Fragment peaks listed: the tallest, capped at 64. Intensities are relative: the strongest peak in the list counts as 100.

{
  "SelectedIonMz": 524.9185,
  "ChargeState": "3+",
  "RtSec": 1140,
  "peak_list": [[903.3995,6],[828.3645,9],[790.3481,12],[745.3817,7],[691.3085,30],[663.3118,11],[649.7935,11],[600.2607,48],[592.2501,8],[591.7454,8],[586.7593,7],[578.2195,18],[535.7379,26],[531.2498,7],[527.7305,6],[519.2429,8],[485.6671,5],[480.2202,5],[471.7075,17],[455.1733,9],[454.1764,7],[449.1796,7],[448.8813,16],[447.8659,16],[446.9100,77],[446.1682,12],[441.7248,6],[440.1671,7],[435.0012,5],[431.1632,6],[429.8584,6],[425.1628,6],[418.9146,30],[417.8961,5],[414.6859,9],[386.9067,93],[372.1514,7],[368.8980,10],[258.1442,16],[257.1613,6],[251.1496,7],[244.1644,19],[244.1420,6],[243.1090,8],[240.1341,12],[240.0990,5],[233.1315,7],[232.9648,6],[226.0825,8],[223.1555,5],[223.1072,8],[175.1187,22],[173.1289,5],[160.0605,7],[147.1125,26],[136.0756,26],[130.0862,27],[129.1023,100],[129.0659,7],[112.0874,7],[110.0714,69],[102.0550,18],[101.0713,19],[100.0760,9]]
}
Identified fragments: 101.07 (Q immonium) | 102.06 (E immonium) | 110.07 (H immonium) | 112.09 (R-NH3 immonium) | 129.10 (y1-H2O) | 130.09 (y1-NH3) | 147.11 (y1) | 257.16 (y2-H2O) | 258.14 (y2-NH3) | 372.15 (NQE internal) | 414.69 (b6^2) | 441.72 (y7^2) | 449.18 (b3) | 471.71 (b7^2) | 519.24 (precursor-NH3^3) | 535.74 (b8^2) | 578.22 (b4) | 591.75 (b9-NH3^2) | 592.25 (b9-NH3^2 isotope) | 600.26 (b9^2) | 649.79 (b10^2) | 663.31 (a5) | 691.31 (b5) | 745.38 (y6) | 828.36 (b6)
Match: RM(diox)EELHNQEVQK, probability 85%
Elemental formula: C63H105N21O24S
Calculated monoisotopic mass: 1571.7362 Da
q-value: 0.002
Source protein: Non-POU domain-containing octamer-binding protein (NONO, Q15233)
Neutral mass: 1571.734 Da
Stretches of unproven order: R1-E3

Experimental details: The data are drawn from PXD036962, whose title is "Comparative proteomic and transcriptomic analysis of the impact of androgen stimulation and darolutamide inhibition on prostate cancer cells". The material is from Homo sapiens. The sample: strain: VCaP; material: prostate cancer cell line. The digesting enzyme was trypsin. MS instrument: Q Exactive Plus | fragmentation: HCD.